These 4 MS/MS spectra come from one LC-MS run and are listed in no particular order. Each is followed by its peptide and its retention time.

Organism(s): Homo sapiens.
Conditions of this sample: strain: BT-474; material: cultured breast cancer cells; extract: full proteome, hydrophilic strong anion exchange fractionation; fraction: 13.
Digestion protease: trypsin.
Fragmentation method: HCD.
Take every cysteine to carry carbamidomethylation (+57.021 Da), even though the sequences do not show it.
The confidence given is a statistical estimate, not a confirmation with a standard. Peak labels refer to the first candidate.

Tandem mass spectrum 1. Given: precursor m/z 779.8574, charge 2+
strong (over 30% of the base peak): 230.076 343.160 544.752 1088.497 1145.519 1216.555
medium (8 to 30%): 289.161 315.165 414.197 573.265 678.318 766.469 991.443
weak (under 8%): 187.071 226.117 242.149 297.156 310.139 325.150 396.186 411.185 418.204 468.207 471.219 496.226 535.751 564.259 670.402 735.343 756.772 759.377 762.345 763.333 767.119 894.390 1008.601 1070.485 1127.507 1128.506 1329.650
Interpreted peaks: 289.16 = y3 | 418.20 = y4 | 678.32 = y6 | 894.39 = y8 | 991.44 = y9 | 496.23 = y9^2+ | 1088.50 = y10 | 544.75 = y10^2+ | 1145.52 = y11 | 573.27 = y11^2+ | 1216.56 = y12 | 1329.65 = y13 | 230.08 = b2 | 343.16 = b3 | 414.20 = b4 | 471.22 = b5 | 1070.49 = y10-H2O | 535.75 = y10-H2O^2+ | 1127.51 = y11-H2O | 564.26 = y11-H2O^2+ | 325.15 = b3-H2O | 396.19 = b4-H2O | 762.35 = b8-H2O | 315.17 = a3 | 187.07 = int. EG | 226.12 = int. AGP | 242.15 = int. IAG | 310.14 = int. PPD | 411.19 = int. PPDT | 1128.51 = y11-H2O M+1
Possible sequences:
* (+43.01)-GEIAGPPDTPYEGGR	0.99
Recorded at 38.3 min

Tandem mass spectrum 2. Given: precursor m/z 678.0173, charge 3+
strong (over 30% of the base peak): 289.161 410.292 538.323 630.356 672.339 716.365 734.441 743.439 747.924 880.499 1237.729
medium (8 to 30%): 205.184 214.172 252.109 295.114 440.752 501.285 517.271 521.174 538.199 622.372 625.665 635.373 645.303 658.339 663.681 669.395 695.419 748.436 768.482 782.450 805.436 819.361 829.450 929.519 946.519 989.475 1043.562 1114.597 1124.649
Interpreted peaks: 289.16 = y2 | 517.27 = y4 | 630.36 = y5 | 743.44 = y6 | 880.50 = y7 | 440.75 = y7^2+ | 1043.56 = y8 | 1114.60 = y9 | 747.92 = y13^2+ | 805.44 = y14^2+ | 625.67 = y16^3+ | 295.11 = b2 | 538.20 = b4 | 989.48 = b9 | 645.30 = b11^2+ | 521.17 = b4-NH3 | 672.34 = precursor-NH3^3+
Possible sequences:
* (+43.01)-NHQDPLAVAYHLIIDNR	0.99
Recorded at 77.2 min

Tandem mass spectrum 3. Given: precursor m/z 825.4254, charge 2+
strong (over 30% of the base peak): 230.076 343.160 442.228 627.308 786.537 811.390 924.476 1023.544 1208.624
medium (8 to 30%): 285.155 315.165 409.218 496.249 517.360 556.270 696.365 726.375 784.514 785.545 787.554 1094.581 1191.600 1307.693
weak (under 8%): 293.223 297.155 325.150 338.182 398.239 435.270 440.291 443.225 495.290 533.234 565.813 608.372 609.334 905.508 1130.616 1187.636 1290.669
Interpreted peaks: 338.18 = y2 | 409.22 = y3 | 496.25 = y4 | 609.33 = y5 | 696.37 = y6 | 811.39 = y7 | 924.48 = y8 | 1023.54 = y9 | 1094.58 = y10 | 1208.62 = y11 | 1307.69 = y12 | 230.08 = b2 | 343.16 = b3 | 442.23 = b4 | 556.27 = b5 | 627.31 = b6 | 726.38 = b7 | 1191.60 = y11-NH3 | 1290.67 = y12-NH3 | 325.15 = b3-H2O | 315.17 = a3 | 285.16 = int. VNA | 398.24 = int. ALVN
Possible sequences:
* (+43.01)-DALVNAVIDSLSAYR	0.99
Recorded at 84.6 min

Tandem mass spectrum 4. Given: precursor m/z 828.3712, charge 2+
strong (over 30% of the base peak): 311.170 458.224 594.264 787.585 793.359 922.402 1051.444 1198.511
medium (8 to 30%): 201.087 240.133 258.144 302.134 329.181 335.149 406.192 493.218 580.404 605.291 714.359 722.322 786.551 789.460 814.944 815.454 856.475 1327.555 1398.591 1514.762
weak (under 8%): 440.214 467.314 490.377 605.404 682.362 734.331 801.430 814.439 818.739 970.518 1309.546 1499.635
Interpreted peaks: 335.15 = y2 | 493.22 = y4 | 594.26 = y5 | 722.32 = y6 | 793.36 = y7 | 922.40 = y8 | 1051.44 = y9 | 1198.51 = y10 | 1327.56 = y11 | 1398.59 = y12 | 1499.64 = y13 | 258.14 = b2 | 329.18 = b3 | 458.22 = b4 | 605.29 = b5 | 734.33 = b6 | 1309.55 = y11-H2O | 240.13 = b2-H2O | 311.17 = b3-H2O | 440.21 = b4-H2O | 201.09 = int. AE | 302.13 = int. TAE
Possible sequences:
* (+43.01)-LTAEFEEAQTSACR	0.99
Recorded at 57.1 min